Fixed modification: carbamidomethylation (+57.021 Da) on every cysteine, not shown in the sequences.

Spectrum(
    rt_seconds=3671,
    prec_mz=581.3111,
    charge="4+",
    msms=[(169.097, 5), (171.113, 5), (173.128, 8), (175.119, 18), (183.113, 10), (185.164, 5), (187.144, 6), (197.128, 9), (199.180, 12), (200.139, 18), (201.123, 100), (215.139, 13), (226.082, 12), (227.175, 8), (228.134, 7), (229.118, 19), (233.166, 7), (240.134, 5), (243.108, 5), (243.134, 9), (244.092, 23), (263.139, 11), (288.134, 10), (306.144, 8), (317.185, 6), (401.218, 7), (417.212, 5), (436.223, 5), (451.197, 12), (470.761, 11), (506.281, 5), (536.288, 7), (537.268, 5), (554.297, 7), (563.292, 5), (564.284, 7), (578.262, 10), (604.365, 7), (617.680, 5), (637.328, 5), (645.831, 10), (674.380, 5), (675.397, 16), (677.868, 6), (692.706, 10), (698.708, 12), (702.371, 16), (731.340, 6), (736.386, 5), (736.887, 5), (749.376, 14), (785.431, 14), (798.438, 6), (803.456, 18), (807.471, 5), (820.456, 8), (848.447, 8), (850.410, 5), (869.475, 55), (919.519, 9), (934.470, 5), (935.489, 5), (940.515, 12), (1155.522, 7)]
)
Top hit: DLENLPASKDSIVHQAGMLKR 99%
Modified residues: none | Formula: C99H168N30O32S | Calculated monoisotopic mass: 2321.2162 Da | Precursor mass error: -0.4 ppm | Share of listed intensity explained: 54% | Protein match: Actin-related protein 2/3 complex subunit 2 (ARPC2, O15144) | Organism: Homo sapiens | Measured neutral mass: 2321.215 Da
Peak annotations:
- y1, 175.119
- y5, 604.365
- y6, 675.397
- y7, 803.456
- y8, 940.515
- y8(2+), 470.761
- y12(2+), 677.868
- y14(2+), 785.431
- y16(2+), 869.475
- y17(3+), 617.680
- y19(3+), 698.708
- b2, 229.118
- y3-17(2+), 200.139
- a2, 201.123
- internal PA, 169.097
- internal LE-28, 215.139
- internal EN-18, 226.082
- internal NL, 228.134
- internal LE, 243.134
- internal EN, 244.092

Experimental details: Origin (species): Homo sapiens. Recorded for this sample: material: lung tissue; clinical group: adjacent non-malignant lung tissue; method: nanoLC-MS/MS, Q Exactive Plus, data-dependent, label-free. Spectra were acquired by HCD fragmentation.